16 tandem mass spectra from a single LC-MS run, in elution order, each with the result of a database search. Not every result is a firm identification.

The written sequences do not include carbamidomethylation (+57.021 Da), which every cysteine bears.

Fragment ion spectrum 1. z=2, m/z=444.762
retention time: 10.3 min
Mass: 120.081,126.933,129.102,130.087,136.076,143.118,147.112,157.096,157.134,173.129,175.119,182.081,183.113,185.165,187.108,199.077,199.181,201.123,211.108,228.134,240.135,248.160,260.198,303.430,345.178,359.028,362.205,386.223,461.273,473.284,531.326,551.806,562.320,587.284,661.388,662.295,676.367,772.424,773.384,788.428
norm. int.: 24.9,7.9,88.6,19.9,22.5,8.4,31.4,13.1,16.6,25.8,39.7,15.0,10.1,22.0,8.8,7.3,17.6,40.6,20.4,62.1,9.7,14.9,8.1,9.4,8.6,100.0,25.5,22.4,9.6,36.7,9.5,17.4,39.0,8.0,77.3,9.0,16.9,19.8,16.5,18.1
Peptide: VQVTVNTK (prob. 0.98)
Assignments: 147.112 (y1), 248.160 (y2), 362.205 (y3), 461.273 (y4), 562.320 (y5), 661.388 (y6), 228.134 (b2), 129.102 (y1-H2O), 130.087 (y1-NH3), 345.178 (y3-NH3), 772.424 (y7-NH3), 386.223 (y7-H2O^2), 211.108 (b2-NH3)

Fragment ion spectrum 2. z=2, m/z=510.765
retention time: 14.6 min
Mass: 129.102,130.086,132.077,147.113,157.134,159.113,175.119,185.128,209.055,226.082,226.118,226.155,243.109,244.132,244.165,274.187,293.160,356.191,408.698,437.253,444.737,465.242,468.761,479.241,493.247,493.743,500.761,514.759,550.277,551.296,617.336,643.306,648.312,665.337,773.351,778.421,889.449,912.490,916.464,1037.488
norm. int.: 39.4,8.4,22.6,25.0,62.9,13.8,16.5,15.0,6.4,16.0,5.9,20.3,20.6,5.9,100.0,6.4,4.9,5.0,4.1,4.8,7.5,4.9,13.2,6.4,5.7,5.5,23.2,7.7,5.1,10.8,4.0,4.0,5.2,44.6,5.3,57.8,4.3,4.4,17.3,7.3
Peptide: NQLNNYVR (prob. 0.98)
Assignments: 175.119 (y1), 274.187 (y2), 437.253 (y3), 551.296 (y4), 665.337 (y5), 778.421 (y6), 243.109 (b2), 356.191 (b3), 648.312 (y5-NH3), 889.449 (y7-NH3), 226.082 (b2-NH3)

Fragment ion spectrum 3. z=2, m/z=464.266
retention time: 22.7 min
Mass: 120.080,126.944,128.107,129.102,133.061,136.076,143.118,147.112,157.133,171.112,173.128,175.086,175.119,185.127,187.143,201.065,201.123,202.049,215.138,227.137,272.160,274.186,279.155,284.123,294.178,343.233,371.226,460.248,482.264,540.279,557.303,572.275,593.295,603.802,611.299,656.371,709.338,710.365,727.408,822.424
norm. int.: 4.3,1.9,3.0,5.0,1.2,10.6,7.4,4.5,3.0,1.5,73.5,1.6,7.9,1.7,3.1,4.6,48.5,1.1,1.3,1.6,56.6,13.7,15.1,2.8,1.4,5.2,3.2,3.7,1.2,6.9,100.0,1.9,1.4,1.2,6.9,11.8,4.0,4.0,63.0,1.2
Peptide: SIAVPGEVR (prob. 0.95)
Assignments: 175.119 (y1), 274.186 (y2), 460.248 (y4), 557.303 (y5), 279.155 (y5^2), 656.371 (y6), 727.408 (y7), 201.123 (b2), 272.160 (b3), 371.226 (b4), 540.279 (y5-NH3), 173.128 (a2), 343.233 (a4), 143.118 (AV-CO internal), 157.133 (IA-CO internal), 171.112 (AV internal), 185.127 (IA internal), 284.123 (PGE internal)

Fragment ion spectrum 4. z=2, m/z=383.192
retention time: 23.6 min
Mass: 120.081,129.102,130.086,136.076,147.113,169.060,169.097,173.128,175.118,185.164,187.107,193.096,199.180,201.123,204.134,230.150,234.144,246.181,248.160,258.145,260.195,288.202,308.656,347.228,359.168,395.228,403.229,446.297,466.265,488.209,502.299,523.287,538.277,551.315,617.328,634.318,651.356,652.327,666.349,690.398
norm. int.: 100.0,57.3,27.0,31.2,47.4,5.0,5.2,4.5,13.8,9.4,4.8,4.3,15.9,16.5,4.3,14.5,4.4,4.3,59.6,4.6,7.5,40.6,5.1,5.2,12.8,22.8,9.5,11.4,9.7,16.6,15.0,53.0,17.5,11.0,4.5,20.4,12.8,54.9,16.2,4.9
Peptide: (ac)-AEGAFTK (prob. 0.99)
Assignments: 147.113 (y1), 248.160 (y2), 395.228 (y3), 466.265 (y4), 523.287 (y5), 652.327 (y6), 129.102 (y1-H2O), 130.086 (y1-NH3), 230.150 (y2-H2O), 634.318 (y6-H2O), 120.081 (Imm-F)

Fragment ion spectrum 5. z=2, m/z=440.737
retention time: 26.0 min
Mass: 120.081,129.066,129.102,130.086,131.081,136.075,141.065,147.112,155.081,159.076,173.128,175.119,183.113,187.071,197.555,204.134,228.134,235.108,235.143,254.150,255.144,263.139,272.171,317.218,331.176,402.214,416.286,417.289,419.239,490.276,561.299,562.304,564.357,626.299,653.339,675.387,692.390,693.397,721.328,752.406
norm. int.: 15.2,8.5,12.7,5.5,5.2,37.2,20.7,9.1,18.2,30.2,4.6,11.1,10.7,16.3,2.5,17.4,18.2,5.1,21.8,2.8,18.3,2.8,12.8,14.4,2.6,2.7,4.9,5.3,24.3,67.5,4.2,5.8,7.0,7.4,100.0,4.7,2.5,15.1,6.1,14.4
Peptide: GAVYAFPR (prob. 0.95)
Assignments: 175.119 (y1), 272.171 (y2), 419.239 (y3), 490.276 (y4), 653.339 (y5), 752.406 (y6), 129.066 (b2), 228.134 (b3), 255.144 (y2-NH3), 402.214 (y3-NH3), 235.108 (YA internal), 235.143 (VY-CO internal), 263.139 (VY internal), 120.081 (Imm-F), 136.075 (Imm-Y)

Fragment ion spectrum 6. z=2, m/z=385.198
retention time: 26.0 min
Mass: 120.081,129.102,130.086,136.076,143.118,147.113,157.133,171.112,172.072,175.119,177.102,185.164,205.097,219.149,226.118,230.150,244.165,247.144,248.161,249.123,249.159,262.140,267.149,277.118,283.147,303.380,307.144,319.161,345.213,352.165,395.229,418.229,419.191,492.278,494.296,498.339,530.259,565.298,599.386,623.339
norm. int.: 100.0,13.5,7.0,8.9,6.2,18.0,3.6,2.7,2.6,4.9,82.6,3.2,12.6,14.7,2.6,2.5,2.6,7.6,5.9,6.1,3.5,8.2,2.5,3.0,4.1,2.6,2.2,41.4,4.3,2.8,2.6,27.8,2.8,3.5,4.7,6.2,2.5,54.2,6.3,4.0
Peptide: GFFVGDK (prob. 0.80)
Assignments: 147.113 (y1), 262.140 (y2), 319.161 (y3), 418.229 (y4), 565.298 (y5), 205.097 (b2), 352.165 (b3), 129.102 (y1-H2O), 130.086 (y1-NH3), 177.102 (a2), 219.149 (FV-CO internal), 247.144 (FV internal), 419.191 (FVGD internal), 120.081 (Imm-F)

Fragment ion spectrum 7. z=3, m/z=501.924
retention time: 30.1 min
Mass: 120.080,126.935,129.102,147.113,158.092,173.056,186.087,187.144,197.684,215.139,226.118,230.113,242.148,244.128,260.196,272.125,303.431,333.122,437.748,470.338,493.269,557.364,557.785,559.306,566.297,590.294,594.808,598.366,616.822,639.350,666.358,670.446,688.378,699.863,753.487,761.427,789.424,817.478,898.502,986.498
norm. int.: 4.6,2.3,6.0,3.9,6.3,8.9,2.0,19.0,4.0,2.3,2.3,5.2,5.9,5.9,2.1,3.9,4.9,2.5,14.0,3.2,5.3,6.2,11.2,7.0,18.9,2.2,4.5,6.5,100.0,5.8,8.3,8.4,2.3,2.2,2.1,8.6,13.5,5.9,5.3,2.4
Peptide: DGVTQEAFPLRRD (prob. 0.90)
Assignments: 437.748 (y7^2), 566.297 (y9^2), 616.822 (y10^2), 666.358 (y11^2), 173.056 (b2), 272.125 (b3), 639.350 (y5-NH3), 986.498 (y8-NH3), 493.269 (y8-H2O^2), 557.785 (y9-NH3^2), 244.128 (a3), 230.113 (TQ internal), 120.080 (Imm-F)

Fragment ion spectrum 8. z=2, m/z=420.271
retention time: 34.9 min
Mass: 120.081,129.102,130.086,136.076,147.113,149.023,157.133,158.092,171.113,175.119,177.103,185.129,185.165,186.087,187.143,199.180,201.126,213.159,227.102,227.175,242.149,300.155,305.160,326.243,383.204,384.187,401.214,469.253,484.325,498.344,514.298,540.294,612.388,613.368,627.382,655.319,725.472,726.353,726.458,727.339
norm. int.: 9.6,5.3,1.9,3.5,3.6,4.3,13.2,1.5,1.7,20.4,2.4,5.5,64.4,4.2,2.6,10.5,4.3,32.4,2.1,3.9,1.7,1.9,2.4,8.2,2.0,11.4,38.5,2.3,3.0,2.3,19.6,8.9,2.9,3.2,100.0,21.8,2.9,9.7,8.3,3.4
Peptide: LVLIPER (prob. 0.80)
Assignments: 175.119 (y1), 401.214 (y3), 514.298 (y4), 627.382 (y5), 213.159 (b2), 326.243 (b3), 158.092 (y1-NH3), 383.204 (y3-H2O), 384.187 (y3-NH3), 185.165 (a2), 199.180 (LI-CO internal), 227.102 (PE internal), 227.175 (LI internal)

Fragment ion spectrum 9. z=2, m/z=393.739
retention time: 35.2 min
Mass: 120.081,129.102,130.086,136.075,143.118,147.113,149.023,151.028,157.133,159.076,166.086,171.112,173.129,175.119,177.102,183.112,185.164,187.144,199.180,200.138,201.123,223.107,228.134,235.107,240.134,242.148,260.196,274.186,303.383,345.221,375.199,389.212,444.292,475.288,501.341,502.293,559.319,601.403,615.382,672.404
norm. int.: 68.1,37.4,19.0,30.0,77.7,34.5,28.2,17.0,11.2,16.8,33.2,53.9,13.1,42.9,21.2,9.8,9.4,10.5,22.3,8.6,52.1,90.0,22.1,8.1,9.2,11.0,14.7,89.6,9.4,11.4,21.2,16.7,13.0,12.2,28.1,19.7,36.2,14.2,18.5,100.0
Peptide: unassigned

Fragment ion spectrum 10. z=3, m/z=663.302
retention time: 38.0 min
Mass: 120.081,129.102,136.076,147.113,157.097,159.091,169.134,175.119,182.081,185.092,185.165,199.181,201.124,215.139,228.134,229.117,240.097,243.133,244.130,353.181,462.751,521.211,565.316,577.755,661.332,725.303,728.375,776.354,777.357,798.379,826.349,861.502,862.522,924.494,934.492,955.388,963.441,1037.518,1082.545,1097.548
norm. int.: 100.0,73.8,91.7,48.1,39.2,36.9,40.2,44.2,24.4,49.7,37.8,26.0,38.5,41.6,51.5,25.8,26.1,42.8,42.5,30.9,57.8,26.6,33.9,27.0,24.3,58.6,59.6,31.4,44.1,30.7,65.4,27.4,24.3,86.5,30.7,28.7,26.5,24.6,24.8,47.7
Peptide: not identified

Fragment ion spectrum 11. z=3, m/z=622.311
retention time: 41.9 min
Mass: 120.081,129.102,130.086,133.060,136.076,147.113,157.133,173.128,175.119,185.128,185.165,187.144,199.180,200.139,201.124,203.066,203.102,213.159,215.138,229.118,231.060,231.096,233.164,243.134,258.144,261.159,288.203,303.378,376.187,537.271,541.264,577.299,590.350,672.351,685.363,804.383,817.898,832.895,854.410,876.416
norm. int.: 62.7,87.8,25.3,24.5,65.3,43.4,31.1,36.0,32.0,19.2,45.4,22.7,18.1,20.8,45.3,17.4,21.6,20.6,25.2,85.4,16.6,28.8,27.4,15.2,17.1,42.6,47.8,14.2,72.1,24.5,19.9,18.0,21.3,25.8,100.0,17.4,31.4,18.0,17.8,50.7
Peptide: not identified

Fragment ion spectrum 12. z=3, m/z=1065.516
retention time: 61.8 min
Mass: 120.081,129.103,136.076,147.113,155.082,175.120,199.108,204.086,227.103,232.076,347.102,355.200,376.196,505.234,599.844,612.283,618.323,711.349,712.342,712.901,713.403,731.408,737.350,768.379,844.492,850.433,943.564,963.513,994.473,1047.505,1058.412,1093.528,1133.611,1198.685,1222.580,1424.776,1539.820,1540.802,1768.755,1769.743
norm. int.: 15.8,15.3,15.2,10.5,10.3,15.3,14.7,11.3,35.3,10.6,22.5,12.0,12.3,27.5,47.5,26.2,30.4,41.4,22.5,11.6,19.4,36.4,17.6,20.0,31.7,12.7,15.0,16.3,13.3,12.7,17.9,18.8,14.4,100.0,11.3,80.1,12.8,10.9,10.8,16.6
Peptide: unidentified

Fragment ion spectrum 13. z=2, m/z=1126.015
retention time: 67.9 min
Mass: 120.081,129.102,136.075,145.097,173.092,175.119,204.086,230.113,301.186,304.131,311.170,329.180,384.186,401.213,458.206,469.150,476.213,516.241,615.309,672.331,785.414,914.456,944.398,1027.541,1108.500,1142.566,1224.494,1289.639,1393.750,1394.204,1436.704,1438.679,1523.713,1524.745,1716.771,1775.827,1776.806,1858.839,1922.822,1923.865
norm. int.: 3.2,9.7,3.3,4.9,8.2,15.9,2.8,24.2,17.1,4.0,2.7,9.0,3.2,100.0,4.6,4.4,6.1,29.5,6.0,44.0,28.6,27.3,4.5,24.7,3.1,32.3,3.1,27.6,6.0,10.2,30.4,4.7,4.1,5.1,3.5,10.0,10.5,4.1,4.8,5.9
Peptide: unidentified

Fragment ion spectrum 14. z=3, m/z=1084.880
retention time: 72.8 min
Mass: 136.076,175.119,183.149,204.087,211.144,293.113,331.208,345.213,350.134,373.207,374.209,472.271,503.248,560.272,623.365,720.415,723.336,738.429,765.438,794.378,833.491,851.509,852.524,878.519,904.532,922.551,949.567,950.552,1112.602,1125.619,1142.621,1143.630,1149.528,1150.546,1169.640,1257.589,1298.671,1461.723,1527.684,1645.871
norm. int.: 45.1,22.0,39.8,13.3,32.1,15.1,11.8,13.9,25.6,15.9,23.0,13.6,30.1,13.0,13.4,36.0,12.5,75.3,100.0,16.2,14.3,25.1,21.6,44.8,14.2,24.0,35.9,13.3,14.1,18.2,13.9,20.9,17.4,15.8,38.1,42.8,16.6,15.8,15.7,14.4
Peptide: unidentified

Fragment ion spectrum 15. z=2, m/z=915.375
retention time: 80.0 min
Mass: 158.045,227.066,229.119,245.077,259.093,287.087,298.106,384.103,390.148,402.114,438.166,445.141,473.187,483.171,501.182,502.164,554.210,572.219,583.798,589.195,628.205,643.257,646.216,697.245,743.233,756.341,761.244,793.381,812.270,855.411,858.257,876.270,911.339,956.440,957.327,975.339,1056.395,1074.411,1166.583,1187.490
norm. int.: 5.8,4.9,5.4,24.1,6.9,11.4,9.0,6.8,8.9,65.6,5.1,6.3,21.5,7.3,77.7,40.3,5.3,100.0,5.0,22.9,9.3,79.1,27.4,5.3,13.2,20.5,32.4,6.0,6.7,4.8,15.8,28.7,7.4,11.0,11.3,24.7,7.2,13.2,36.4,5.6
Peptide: no peptide assigned

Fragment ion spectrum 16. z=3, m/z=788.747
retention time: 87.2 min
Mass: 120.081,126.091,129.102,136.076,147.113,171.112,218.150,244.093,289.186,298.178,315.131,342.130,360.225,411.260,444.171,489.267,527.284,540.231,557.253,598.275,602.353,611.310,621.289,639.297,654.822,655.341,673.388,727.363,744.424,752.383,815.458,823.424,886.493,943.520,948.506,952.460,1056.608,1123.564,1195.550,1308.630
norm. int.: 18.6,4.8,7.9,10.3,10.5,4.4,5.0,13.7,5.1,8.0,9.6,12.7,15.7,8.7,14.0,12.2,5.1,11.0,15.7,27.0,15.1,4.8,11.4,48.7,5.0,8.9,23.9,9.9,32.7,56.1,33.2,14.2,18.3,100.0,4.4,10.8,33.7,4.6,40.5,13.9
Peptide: unknown

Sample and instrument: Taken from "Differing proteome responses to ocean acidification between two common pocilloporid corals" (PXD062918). The material is from Stylophora pistillata. Tissue lysed in 5% SDS buffer with grinding and sonication, reduced (DTT), alkylated (IAA), ethanol-precipitated, digested with trypsin, C18 SPE desalted; label-free LC-MS/MS on Q Exactive HF (P. damicornis) and Orbitrap Fusion Lumos. Sample conditions: material: whole body tissue; treatment: seawater pCO2 ~940 ppm; time: 62 days; medium: seawater at 28 C; method: Q Exactive HF, label-free. The peptides come from proteins digested with trypsin. The technique used to fragment the peptides was HCD.